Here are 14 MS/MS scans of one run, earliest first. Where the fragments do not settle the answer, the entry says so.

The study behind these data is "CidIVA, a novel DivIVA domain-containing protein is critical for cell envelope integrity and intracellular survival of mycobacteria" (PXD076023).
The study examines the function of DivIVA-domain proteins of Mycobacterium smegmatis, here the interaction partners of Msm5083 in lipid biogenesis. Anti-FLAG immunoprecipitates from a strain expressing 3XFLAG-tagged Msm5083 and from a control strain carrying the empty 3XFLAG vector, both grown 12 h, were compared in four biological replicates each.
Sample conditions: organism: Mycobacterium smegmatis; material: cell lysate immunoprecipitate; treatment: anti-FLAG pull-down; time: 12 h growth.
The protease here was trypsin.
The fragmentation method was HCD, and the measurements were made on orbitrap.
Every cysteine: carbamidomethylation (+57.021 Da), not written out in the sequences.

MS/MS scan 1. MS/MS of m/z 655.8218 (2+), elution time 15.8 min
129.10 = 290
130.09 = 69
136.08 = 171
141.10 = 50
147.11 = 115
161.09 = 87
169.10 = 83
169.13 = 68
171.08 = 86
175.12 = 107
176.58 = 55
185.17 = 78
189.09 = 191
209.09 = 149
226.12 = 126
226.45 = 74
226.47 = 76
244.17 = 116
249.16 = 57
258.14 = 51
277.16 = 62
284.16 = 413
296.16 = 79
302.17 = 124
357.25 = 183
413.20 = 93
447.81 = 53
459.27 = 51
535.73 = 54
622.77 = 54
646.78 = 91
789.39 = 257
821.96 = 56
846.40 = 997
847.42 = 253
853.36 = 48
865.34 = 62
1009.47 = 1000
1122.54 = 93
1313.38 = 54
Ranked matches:
  TSIYGGSNEVQR [90%]
Modified residues: none; Theoretical neutral mass: 1309.6262 Da
Ions assigned:
mz,ion
136.08,immonium Y
161.09,a2
171.08,b2-H2O
175.12,y1
189.09,b2
249.16,int. IY-CO
277.16,int. IY
284.16,b3-H2O
302.17,b3
789.39,y7
846.40,y8
1009.47,y9
1122.54,y10

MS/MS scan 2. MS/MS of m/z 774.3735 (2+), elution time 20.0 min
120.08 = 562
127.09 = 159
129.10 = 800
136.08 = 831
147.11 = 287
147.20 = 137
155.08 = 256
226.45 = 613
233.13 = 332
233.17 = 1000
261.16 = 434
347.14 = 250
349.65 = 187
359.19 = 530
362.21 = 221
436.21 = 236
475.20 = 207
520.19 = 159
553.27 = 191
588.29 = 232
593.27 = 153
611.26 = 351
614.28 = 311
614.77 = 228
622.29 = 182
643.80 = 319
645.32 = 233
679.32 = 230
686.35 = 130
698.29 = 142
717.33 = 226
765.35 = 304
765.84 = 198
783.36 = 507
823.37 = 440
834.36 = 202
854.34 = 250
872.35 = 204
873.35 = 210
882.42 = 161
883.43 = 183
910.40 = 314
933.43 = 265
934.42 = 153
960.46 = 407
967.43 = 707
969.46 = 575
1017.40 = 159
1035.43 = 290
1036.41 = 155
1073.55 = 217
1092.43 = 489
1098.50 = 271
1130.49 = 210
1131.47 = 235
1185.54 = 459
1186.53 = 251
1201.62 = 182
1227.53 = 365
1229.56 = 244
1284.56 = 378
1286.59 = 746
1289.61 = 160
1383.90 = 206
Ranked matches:
  LFTSESVTEGHPDK picked at isotope +1 [90%]
Modified residues: none; Theoretical neutral mass: 1545.7311 Da
Ions assigned:
mz,ion
120.08,immonium F
129.10,y1-H2O
147.11,y1
233.17,a2
261.16,b2
359.19,y3
362.21,b3
553.27,y5
593.27,y11(2+)
643.80,y12(2+)
717.33,y13(2+)
765.35,parent-NH3(2+)
783.36,y7
882.42,y8
883.43,y8 13C
969.46,y9
1098.50,y10
1185.54,y11
1286.59,y12

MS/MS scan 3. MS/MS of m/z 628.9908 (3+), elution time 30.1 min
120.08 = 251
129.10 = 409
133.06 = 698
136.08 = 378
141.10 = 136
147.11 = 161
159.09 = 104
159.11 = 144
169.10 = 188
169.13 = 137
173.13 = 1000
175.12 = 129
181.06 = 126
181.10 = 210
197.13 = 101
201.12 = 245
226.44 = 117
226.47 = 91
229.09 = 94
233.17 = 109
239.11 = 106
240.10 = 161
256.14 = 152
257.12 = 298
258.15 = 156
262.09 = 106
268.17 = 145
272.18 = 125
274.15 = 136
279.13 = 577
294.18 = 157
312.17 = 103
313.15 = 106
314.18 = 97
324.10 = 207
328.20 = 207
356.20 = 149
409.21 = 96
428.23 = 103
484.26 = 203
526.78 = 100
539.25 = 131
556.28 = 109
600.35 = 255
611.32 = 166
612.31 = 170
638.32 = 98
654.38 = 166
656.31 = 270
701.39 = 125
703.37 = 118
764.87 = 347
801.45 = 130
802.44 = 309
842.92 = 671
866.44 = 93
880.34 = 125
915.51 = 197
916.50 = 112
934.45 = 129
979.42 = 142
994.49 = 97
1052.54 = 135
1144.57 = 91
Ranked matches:
  SIGVGQYQHDVTPGSLAR [90%]
Modified residues: none; Theoretical neutral mass: 1883.9490 Da
Ions assigned:
mz,ion
136.08,immonium Y
173.13,a2
175.12,y1
201.12,b2
258.15,b3
526.78,y10(2+)
600.35,y6
701.39,y7
764.87,y14(2+)
842.92,y16(2+)
1052.54,y10

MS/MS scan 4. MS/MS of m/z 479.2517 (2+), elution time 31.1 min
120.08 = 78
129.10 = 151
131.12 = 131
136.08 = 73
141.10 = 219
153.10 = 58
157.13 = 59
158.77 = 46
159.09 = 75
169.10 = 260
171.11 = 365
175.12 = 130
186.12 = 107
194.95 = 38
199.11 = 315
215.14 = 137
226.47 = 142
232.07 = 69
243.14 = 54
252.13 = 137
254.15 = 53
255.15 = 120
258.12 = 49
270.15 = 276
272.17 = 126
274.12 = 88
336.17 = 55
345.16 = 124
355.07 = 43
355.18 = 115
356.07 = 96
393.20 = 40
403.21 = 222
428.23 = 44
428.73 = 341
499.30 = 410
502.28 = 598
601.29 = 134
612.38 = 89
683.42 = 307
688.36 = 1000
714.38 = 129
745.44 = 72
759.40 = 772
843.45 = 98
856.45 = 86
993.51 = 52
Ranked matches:
  TPAWVMPR [99%]
Modified residues: none; Theoretical neutral mass: 956.4902 Da
Ions assigned:
mz,ion
141.10,int. PA-CO
159.09,immonium W
169.10,int. PA
171.11,a2
175.12,y1
199.11,b2
243.14,y4-NH3(2+)
252.13,b3-H2O
255.15,y2-NH3
258.12,int. AW
270.15,b3
272.17,y2
336.17,y5-NH3(2+)
355.18,int. PAW
403.21,y3
428.73,y7(2+)
502.28,y4
688.36,y5
759.40,y6
856.45,y7

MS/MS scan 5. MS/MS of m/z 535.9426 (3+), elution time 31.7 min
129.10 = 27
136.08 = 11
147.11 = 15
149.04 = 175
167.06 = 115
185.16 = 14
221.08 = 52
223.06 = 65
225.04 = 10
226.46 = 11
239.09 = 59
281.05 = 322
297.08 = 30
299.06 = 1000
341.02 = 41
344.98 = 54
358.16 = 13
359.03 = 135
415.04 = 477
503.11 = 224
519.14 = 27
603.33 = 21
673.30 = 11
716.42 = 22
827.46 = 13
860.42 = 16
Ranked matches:
  STHTYTAQIDELVK [60%]
Ions assigned:
mz,ion
129.10,y1-H2O
136.08,immonium Y
147.11,y1
603.33,y5
673.30,b6-H2O
716.42,y6
827.46,y7-NH3

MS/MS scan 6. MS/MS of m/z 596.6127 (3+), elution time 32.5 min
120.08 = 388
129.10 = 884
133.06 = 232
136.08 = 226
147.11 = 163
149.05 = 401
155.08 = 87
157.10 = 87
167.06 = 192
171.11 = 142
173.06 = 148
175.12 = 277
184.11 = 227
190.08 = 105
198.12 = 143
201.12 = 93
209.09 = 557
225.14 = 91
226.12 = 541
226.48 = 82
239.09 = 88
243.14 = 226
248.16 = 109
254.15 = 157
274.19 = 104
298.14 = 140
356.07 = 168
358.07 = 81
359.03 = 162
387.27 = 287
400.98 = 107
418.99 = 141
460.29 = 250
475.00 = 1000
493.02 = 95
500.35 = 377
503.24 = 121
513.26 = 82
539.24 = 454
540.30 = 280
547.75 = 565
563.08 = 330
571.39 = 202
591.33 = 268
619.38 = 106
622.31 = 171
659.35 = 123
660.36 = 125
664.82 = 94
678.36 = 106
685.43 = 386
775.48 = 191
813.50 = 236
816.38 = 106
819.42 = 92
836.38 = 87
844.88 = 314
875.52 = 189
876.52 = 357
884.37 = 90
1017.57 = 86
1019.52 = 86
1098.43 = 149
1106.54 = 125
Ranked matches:
  VGDDGTHSAEEVMALTR [99%]
Modified residues: none; Theoretical neutral mass: 1786.8156 Da
Ions assigned:
mz,ion
129.10,a2
157.10,b2
175.12,y1
460.29,y4
591.33,y5
622.31,y11(2+)
816.38,y15(2+)
844.88,y16(2+)
1019.52,y9
1098.43,b11
1106.54,y10

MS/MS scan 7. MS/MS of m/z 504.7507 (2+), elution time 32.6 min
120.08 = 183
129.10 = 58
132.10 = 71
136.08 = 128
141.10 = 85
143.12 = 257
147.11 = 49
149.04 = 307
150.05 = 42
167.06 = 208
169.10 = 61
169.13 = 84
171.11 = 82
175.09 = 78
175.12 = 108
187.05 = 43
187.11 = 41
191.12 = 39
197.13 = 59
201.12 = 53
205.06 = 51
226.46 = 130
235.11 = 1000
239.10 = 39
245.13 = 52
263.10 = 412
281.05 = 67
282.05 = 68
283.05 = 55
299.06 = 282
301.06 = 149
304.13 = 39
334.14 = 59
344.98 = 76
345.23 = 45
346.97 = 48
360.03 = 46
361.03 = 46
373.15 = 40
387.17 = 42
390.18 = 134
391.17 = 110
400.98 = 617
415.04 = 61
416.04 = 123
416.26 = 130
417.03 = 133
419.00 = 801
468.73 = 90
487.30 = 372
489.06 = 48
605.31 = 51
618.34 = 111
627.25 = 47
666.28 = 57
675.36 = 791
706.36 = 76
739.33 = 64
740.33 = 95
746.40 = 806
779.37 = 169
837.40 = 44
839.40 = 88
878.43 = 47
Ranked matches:
  DFAGMAAAVR [99%]
Modified residues: none; Theoretical neutral mass: 1007.4859 Da
Ions assigned:
mz,ion
120.08,immonium F
143.12,int. AV-CO
171.11,int. AV
175.12,y1
235.11,a2
263.10,b2
334.14,b3
345.23,y3
373.15,b4-H2O
416.26,y4
487.30,y5
618.34,y6
675.36,y7
746.40,y8

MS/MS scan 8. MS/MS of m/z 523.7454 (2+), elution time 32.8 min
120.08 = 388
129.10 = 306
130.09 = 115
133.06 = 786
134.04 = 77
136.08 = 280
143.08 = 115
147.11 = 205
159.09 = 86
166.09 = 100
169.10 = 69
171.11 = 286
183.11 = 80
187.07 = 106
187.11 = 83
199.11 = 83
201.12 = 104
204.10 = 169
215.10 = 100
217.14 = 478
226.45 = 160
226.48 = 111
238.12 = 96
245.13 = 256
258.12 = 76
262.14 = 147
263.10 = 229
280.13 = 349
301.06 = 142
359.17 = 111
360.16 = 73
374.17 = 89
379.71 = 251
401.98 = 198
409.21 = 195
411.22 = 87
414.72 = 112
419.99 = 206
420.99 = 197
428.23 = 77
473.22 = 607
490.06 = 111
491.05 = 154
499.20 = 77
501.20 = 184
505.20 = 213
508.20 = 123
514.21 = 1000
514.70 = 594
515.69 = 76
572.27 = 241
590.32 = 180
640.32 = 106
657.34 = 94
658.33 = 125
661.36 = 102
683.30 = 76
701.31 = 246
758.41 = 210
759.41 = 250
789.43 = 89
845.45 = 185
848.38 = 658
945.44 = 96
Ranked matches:
  TPFEYFDK [99%]
Modified residues: none; Theoretical neutral mass: 1045.4757 Da
Ions assigned:
mz,ion
120.08,immonium F
129.10,y1-H2O
130.09,y1-NH3
136.08,immonium Y
147.11,y1
171.11,a2
199.11,b2
374.17,int. PFE
409.21,y3
473.22,y7(2+)
572.27,y4
683.30,y5-H2O
701.31,y5
848.38,y6
945.44,y7

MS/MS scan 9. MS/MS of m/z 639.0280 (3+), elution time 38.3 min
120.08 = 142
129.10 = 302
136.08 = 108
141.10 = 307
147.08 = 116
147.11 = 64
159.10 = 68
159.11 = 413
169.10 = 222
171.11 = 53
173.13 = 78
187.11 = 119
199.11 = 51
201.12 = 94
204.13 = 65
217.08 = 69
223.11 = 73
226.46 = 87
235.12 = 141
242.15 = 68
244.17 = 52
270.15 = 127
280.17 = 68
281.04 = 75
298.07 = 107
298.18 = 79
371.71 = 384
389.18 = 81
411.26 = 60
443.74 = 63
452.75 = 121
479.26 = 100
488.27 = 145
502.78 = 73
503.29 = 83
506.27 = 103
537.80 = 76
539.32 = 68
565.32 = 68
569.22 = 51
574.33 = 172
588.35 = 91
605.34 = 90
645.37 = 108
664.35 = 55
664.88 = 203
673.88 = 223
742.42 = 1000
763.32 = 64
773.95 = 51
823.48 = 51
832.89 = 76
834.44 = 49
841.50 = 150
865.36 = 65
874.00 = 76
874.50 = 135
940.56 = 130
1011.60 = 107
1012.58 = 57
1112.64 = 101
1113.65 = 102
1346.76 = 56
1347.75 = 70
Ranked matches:
  APTVSIPHTAVVPAAGLGTR [99%]
Modified residues: none; Theoretical neutral mass: 1914.0687 Da
Ions assigned:
mz,ion
141.10,a2
159.11,int. VS-CO
169.10,b2
171.11,int. AV
173.13,int. TV-CO
187.11,int. VS
199.11,int. PT
201.12,int. TV
235.12,int. PH
242.15,a3
270.15,b3
280.17,int. PTV-H2O
298.18,int. PTV
371.71,y8(2+)
443.74,b9-H2O(2+)
452.75,b9(2+)
479.26,b10-H2O(2+)
488.27,b10(2+)
503.29,y5
506.27,int. PHTAV
537.80,b11(2+)
574.33,y6
605.34,int. PHTAVV
645.37,y7
664.88,y14-H2O(2+)
673.88,y14(2+)
742.42,y8
773.95,y16(2+)
823.48,y17(2+)
841.50,y9
874.00,y18(2+)
874.50,y18(2+) 13C
940.56,y10
1011.60,y11
1112.64,y12
1113.65,y12 13C
1346.76,y14

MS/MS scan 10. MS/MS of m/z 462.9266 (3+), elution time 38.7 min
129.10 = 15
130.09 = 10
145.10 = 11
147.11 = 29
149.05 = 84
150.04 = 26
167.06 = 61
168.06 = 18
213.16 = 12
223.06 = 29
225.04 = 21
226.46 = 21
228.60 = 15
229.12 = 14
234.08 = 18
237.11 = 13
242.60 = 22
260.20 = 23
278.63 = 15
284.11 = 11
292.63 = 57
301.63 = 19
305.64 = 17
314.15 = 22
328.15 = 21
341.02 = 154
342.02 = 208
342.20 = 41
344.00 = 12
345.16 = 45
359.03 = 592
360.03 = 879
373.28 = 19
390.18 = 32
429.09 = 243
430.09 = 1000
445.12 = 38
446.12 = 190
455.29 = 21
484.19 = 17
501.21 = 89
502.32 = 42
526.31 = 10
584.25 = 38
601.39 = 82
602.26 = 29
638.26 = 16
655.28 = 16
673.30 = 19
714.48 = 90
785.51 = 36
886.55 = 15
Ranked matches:
  SPCKEARAALRK [90%]
Modified residues: only the fixed ones; Theoretical neutral mass: 1385.7562 Da
Ions assigned:
mz,ion
129.10,y1-H2O
130.09,y1-NH3
147.11,y1
228.60,b4-NH3(2+)
237.11,b4(2+)
292.63,b5-H2O(2+)
301.63,b5(2+)
328.15,b6-H2O(2+)
584.25,b5-H2O
602.26,b5
655.28,b6-H2O
673.30,b6
714.48,y6
785.51,y7

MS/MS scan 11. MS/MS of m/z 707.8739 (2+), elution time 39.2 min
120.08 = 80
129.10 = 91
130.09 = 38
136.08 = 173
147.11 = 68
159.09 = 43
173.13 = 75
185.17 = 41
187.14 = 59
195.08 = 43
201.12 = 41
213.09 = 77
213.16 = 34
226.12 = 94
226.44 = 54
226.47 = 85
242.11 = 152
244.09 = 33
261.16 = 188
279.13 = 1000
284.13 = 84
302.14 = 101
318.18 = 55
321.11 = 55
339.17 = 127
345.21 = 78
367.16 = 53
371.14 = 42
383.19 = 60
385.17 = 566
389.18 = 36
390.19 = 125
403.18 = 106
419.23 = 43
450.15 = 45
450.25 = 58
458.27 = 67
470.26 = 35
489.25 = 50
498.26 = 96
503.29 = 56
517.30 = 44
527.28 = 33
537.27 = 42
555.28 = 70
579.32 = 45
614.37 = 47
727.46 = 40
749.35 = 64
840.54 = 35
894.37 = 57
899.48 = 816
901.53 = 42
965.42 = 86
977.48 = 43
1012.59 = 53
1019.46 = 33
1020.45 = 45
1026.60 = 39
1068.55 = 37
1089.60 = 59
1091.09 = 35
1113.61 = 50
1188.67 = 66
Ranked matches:
  [+42.0106]-TSATIPGLDTAPTK [90%]
Modified residues: acetylation on the N-terminus; Theoretical neutral mass: 1413.7351 Da
Ions assigned:
mz,ion
129.10,y1-H2O
130.09,y1-NH3
147.11,y1
213.09,b2-H2O
284.13,b3-H2O
302.14,b3
345.21,y3
383.19,int. PGLD
385.17,b4-H2O
403.18,b4
450.25,y9(2+)
498.26,b5-H2O
517.30,y5
555.28,int. PGLDTA
899.48,y9
1012.59,y10
1113.61,y11

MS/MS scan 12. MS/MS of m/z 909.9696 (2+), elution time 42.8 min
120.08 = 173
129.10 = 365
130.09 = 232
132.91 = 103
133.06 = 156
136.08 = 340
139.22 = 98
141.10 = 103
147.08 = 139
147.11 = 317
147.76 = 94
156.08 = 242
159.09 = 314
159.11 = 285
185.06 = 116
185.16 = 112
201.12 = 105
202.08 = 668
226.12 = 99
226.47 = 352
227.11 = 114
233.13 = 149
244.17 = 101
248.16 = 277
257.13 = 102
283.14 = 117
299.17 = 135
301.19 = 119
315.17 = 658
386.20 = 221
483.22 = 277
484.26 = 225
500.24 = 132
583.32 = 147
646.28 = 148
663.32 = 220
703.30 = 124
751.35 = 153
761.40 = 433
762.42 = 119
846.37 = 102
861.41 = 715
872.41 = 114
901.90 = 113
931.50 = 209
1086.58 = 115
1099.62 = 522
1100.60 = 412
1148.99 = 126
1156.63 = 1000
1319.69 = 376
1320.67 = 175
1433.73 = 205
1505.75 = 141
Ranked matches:
  SNLANYGPAGIGDIDITK [99%]
Modified residues: none; Theoretical neutral mass: 1817.9159 Da
Ions assigned:
mz,ion
129.10,y1-H2O
130.09,y1-NH3
136.08,immonium Y
147.11,y1
185.06,b2-NH3
202.08,b2
226.12,int. GPA
248.16,y2
283.14,int. GPAG
299.17,int. NLA
315.17,b3
386.20,b4
483.22,b5-NH3
500.24,b5
646.28,b6-NH3
663.32,b6
703.30,b7-NH3
761.40,y7
931.50,y9
1099.62,y11
1156.63,y12
1319.69,y13
1433.73,y14

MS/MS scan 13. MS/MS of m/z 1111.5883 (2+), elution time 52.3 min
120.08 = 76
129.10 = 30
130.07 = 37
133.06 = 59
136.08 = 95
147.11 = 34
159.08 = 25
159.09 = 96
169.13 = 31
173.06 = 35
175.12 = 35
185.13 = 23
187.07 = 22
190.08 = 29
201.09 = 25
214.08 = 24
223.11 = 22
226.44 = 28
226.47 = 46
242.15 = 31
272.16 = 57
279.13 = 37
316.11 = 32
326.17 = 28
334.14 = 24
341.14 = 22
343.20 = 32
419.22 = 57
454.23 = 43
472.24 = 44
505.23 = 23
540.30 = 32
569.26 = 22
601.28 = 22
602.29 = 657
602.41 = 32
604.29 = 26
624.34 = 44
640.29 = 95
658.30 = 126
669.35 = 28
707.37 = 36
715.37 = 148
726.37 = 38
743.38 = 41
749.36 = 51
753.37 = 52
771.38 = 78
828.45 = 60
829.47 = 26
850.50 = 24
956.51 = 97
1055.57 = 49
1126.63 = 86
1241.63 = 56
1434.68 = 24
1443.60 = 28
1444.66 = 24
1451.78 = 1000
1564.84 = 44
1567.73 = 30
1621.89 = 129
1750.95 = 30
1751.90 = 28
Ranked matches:
  SALAEEGLPLDAVQLLPSQDR [99%]
Modified residues: none; Theoretical neutral mass: 2221.1590 Da
Ions assigned:
mz,ion
159.08,b2
175.12,y1
185.13,int. AL
187.07,int. EG
201.09,int. AE
242.15,int. QL
272.16,b3
316.11,int. EEG
326.17,int. PLD
343.20,b4
454.23,b5-H2O
472.24,b5
601.28,b6
602.29,y5
624.34,int. PLDAVQ
640.29,b7-H2O
658.30,b7
669.35,y12-NH3(2+)
715.37,y6
753.37,b8-H2O
771.38,b8
828.45,y7
956.51,y8
1055.57,y9
1126.63,y10
1451.78,y13
1621.89,y15
1750.95,y16

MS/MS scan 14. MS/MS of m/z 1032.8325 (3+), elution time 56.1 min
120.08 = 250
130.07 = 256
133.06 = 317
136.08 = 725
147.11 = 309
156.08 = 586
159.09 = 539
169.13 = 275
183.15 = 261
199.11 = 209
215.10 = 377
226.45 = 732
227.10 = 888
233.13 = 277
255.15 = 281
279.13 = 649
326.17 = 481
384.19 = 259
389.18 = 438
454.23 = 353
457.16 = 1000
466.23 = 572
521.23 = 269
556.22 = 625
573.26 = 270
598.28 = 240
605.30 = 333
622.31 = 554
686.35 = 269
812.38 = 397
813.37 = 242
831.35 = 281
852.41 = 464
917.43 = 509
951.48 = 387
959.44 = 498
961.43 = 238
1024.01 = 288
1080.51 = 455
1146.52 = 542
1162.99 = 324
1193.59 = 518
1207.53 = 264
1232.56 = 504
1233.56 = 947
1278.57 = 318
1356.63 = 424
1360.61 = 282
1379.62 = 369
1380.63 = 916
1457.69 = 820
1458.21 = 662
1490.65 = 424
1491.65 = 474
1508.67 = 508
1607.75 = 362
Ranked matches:
  VGHDGVVTVEESSTLETYLEVTEGVGFDK [90%]
Modified residues: none; Theoretical neutral mass: 3095.4823 Da
Ions assigned:
mz,ion
120.08,immonium F
136.08,immonium Y
147.11,y1
466.23,y4
605.30,b12(2+)
622.31,y6
852.41,y8
951.48,y9
1080.51,y10
1193.59,y11
1278.57,b13-H2O
1379.62,b14-H2O
1457.69,y13